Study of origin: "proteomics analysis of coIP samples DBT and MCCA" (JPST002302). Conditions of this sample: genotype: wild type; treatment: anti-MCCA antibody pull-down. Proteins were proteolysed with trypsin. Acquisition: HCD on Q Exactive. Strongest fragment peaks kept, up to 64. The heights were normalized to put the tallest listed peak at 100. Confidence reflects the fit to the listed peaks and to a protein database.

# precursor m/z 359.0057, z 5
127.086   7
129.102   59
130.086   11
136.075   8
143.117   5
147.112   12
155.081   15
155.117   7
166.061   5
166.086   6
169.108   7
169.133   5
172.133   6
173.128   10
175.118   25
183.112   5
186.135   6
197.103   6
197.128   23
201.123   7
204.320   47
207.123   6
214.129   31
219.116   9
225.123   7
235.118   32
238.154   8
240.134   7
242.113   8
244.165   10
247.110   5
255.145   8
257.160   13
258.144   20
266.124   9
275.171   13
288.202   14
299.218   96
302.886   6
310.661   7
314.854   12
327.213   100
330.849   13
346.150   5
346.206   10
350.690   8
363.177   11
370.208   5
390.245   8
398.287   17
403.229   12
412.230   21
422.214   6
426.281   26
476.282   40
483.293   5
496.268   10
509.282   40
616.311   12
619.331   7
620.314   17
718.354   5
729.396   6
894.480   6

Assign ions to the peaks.
147.112 y1; 275.171 y2; 412.230 y3; 509.282 y4; 255.145 y4 2+; 894.480 y8; 496.268 y9 2+; 214.129 b2; 327.213 b3; 426.281 b4; 129.102 y1-H2O; 130.086 y1-NH3; 257.160 y2-H2O; 258.144 y2-NH3; 620.314 y5-NH3; 310.661 y5-NH3 2+; 197.103 b2-NH3; 186.135 a2; 299.218 a3; 398.287 a4; 346.206 precursor-CH4SO 5+; 127.086 int. PG-CO; 155.081 int. PG; 173.128 int. SI-CO; 183.112 int. SI-H2O; 201.123 int. SI; 207.123 int. PH-CO; 219.116 int. VM[Oxidation]-CO; 235.118 int. PH; 242.113 int. PGS; 247.110 int. VM[Oxidation]; 266.124 int. HQ; 363.177 int. QPH; 370.208 int. KPGS

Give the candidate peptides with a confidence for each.
RGLVM[Oxidation]VKPGSIQPHQK
Match confidence: near certain, 99%